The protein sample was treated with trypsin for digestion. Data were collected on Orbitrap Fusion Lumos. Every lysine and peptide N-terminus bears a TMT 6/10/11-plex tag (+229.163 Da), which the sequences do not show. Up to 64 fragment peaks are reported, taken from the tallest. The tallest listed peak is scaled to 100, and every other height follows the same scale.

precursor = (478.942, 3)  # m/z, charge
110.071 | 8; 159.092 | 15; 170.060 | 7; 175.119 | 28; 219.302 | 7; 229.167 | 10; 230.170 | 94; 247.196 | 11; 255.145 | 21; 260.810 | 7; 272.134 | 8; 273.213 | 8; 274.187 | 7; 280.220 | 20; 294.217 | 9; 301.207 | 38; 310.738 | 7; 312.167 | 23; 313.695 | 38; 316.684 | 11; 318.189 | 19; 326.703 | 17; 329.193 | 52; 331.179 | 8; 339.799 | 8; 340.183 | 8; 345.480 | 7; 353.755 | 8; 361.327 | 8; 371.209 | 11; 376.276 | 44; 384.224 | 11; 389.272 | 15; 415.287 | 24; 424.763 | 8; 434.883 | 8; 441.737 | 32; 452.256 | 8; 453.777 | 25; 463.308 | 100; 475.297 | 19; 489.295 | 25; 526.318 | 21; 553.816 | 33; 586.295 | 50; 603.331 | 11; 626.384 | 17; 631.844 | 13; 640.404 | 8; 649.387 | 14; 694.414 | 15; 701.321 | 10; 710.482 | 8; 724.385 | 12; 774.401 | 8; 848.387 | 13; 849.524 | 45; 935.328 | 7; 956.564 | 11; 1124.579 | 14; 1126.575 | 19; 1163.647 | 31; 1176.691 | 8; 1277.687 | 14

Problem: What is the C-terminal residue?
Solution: R, that is, arginine.

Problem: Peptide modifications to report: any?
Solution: No.

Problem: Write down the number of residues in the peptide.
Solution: Length: 9 residues.

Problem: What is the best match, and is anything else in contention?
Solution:
1) KFDGAEGPR [almost certain, 99%]

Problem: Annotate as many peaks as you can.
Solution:
* 175.119 = y1
* 329.193 = y3
* 586.295 = y6
* 701.321 = y7
* 848.387 = y8
* 294.217 = b1^2+
* 849.524 = b3
* 453.777 = b4^2+
* 489.295 = b5^2+
* 553.816 = b6^2+
* 1163.647 = b7
* 255.145 = y2-NH3
* 312.167 = y3-NH3
* 230.170 = intact tag

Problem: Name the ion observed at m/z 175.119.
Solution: Ion y1 is the peak at m/z 175.119: the last residue (R), charge 1+.

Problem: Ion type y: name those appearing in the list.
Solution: y1, y3, y6, y7 and y8.